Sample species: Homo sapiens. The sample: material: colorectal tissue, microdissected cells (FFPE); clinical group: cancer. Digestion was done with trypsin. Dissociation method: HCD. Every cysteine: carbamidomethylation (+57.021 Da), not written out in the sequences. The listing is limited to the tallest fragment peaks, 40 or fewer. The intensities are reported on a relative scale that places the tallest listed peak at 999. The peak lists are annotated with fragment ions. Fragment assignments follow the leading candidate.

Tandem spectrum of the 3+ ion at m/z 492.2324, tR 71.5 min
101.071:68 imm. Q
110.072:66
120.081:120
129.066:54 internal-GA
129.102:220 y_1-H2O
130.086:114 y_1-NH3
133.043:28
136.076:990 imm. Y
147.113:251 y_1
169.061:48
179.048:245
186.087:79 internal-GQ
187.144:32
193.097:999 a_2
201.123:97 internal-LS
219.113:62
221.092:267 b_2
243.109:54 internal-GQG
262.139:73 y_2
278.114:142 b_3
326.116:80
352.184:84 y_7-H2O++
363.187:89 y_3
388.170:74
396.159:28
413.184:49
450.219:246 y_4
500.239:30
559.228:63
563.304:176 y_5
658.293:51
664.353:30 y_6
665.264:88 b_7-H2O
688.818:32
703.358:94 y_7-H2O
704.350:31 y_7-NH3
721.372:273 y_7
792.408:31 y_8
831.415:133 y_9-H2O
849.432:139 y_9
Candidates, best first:
* GYGYGQGAGTLSTDK, 99%
Precursor error: +1.2 ppm; Matched intensity: 83%; Bond coverage: 11 of 14; Taxon: Homo sapiens; Order taken from the database: G1-Y2, Y4-Q6